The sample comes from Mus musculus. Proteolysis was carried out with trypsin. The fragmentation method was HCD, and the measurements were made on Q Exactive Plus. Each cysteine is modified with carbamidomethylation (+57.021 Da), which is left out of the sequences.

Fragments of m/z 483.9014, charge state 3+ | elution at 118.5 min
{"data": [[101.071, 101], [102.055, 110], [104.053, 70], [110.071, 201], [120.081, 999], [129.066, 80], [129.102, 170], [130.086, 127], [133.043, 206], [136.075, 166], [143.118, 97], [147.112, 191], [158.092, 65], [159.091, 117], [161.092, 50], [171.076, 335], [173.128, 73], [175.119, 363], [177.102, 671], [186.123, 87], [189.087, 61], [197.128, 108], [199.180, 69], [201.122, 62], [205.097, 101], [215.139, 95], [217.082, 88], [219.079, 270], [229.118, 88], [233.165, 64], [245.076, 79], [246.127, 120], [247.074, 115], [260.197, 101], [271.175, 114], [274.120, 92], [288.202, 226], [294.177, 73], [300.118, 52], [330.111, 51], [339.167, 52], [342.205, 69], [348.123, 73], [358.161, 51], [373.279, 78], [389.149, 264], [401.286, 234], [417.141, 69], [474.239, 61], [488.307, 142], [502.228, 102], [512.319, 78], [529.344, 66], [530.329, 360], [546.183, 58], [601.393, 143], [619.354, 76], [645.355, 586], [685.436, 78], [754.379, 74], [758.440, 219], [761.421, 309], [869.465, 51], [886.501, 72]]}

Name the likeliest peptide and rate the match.
DMTSEQLDEILR (confident, 99%)

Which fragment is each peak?
ion	m/z
imm Q	101.071
imm E	102.055
imm M	104.053
y(1)-NH3	158.092
y(1)	175.119
a(2)	219.079
b(2)	247.074
y(2)-NH3	271.175
y(2)	288.202
b(3)-H2O	330.111
b(3)	348.123
int. LDE	358.161
y(3)	401.286
b(4)-H2O	417.141
y(4)-H2O	512.319
y(4)	530.329
b(5)-H2O	546.183
y(5)	645.355
y(6)	758.440
y(7)-NH3	869.465
y(7)	886.501
Likely also present: GFCIDILK/2 at m/z 483.26, with y(1) 147.112, b(2) 205.097, y(2) 260.197, y(3) 373.279, y(4) 488.307, y(5) 601.393, y(6) 761.421